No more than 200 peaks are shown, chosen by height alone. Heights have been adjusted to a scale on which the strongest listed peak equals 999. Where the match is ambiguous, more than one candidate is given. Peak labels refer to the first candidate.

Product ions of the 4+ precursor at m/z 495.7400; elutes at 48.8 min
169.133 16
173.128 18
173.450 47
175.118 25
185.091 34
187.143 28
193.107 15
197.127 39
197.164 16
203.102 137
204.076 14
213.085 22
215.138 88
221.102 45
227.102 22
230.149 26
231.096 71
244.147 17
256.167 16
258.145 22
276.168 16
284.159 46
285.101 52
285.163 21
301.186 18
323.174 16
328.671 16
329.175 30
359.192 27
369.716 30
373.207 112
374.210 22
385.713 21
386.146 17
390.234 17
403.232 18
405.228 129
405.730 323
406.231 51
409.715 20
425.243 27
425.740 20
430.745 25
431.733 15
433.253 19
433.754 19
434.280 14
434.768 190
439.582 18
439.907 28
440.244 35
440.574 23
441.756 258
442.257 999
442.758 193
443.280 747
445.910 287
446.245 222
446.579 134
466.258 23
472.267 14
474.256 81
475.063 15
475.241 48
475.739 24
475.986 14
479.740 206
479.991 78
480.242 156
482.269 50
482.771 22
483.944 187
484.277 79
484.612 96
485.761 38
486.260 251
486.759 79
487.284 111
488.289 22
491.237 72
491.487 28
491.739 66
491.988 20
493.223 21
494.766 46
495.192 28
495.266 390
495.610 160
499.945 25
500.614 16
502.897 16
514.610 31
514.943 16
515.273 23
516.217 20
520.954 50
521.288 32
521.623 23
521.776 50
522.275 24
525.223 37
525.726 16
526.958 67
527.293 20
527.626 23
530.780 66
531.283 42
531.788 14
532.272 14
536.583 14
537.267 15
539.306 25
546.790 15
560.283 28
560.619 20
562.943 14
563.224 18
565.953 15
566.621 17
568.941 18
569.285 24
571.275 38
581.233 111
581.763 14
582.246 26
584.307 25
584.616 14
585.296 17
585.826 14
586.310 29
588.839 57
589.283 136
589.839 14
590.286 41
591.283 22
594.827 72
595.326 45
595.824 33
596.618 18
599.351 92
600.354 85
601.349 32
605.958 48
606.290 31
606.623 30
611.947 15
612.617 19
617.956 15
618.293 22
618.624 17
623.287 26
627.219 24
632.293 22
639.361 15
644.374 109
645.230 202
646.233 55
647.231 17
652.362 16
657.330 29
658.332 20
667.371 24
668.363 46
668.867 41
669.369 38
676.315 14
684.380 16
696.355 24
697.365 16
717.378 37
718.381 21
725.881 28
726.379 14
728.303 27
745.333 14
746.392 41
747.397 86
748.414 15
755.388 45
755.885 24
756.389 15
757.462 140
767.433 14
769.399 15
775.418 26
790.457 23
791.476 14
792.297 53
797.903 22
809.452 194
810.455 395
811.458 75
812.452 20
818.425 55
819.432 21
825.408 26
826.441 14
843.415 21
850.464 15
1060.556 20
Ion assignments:
m/z 213.085: b4-H2O++
m/z 221.102: b2-CH4SO+
m/z 258.145: y2-H2O+
m/z 285.101: b2+
m/z 359.192: y6++
m/z 373.207: y3+
m/z 374.210: y3+ 13C
m/z 386.146: b3+
m/z 409.715: y7++
m/z 445.910: y11+++
m/z 446.245: y11+++ 13C
m/z 446.579: y11+++ 13C2
m/z 466.258: y8++
m/z 474.256: y4+
m/z 479.740: p-CH4SO++++
m/z 479.991: p-CH4SO++++ 13C
m/z 480.242: p-CH4SO++++ 13C2
m/z 491.237: p-H2O++++
m/z 491.487: p-NH3++++
m/z 502.897: b13+++
m/z 516.217: b9-H2O++
m/z 521.776: y9-H2O++
m/z 522.275: y9-H2O++ 13C
m/z 525.223: b9++
m/z 525.726: b9++ 13C
m/z 530.780: y9++
m/z 531.283: y9++ 13C
m/z 531.788: y9++ 13C2
m/z 532.272: y14+++
m/z 536.583: b14+++
m/z 565.953: y15+++
m/z 568.941: b15+++
m/z 571.275: y5-H2O+
m/z 581.233: b6-CH4SO+
m/z 581.763: b10++
m/z 585.826: y10-H2O++
m/z 586.310: y10-NH3++
m/z 589.283: y5+
m/z 590.286: y5+ 13C
m/z 594.827: y10++
m/z 595.326: y10++ 13C
m/z 595.824: y10++ 13C2
m/z 611.947: b16+++
m/z 623.287: b11-H2O++
m/z 627.219: b6-H2O+
m/z 632.293: b11++
m/z 645.230: b6+
m/z 646.233: b6+ 13C
m/z 647.231: b6+ 13C2
m/z 668.363: y11++
m/z 668.867: y11++ 13C
m/z 669.369: y11++ 13C2
m/z 717.378: y6+
m/z 718.381: y6+ 13C
m/z 725.881: y12++
m/z 726.379: y12++ 13C
m/z 728.303: b7-CH4SO+
m/z 745.333: b13-NH3++
m/z 769.399: y13++
m/z 792.297: b7+
m/z 797.903: y14++
m/z 818.425: y7+
m/z 819.432: y7+ 13C
m/z 1060.556: y9+
Assignment: HM[+15.9949]TGSDFKEITKDTPEK
Probability: 0.99
Could also be: n/a
Modified residues: oxidation on M2
Calculated mass: 1978.9306 Da
Error: +0.1 ppm
Explained intensity: 28%
Bonds covered: 15 of 16
Precursor neutral mass: 1978.931 Da

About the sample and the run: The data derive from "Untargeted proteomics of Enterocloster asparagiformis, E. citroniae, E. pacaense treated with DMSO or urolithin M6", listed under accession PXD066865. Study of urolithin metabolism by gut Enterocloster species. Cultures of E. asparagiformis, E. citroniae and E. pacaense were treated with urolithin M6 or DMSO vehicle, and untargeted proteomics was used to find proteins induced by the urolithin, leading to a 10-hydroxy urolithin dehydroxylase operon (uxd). The proteins had been digested by trypsin. The mass spectrometer was Orbitrap Fusion.